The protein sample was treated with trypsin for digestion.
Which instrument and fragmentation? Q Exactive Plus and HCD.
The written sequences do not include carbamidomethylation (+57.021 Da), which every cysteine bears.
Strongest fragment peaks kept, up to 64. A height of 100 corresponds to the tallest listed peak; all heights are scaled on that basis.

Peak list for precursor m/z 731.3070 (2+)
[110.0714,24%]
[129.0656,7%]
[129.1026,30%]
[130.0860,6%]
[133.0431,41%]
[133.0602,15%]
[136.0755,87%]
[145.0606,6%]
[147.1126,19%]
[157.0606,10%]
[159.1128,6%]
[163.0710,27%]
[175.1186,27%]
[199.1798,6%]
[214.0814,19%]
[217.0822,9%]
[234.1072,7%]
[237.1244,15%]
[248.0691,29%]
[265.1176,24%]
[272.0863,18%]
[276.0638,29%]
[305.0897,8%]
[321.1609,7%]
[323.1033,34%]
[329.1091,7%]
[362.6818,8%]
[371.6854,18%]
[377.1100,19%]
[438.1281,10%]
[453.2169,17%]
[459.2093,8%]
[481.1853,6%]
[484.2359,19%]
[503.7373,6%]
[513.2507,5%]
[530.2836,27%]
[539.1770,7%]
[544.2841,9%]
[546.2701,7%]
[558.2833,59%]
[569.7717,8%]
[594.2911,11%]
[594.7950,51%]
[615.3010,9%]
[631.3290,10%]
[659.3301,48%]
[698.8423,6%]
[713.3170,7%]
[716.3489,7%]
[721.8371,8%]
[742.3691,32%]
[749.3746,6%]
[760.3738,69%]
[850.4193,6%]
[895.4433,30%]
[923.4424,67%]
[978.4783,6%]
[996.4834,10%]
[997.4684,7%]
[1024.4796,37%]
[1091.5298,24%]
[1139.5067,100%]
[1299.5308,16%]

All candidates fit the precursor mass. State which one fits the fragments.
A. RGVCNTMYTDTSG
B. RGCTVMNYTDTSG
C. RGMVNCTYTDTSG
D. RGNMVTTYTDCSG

RGNMVTTYTDCSG, option D. b and y ions matched in the spectrum: 2 for A, 2 for B, 3 for C and 12 for D.

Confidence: 99%
Marked peaks: 133.0431 -> imm(C(cam)), 136.0755 -> imm(Y), 145.0606 -> y2-H2O, 163.0710 -> y2, 217.0822 -> int TD, 237.1244 -> int TY-CO, 248.0691 -> int CS, 265.1176 -> int TY, 276.0638 -> int DC, 305.0897 -> y3-H2O, 321.1609 -> b6-H2O++, 323.1033 -> y3, 371.6854 -> b7-H2O++, 377.1100 -> int TDC, 438.1281 -> y4, 453.2169 -> b8-H2O++, 459.2093 -> b4, 503.7373 -> b9-H2O++, 530.2836 -> a5, 539.1770 -> y5, 558.2833 -> b5, 631.3290 -> a6, 659.3301 -> b6, 742.3691 -> b7-H2O, 760.3738 -> b7, 895.4433 -> a8, 923.4424 -> b8, 1024.4796 -> b9, 1139.5067 -> b10, 1299.5308 -> b11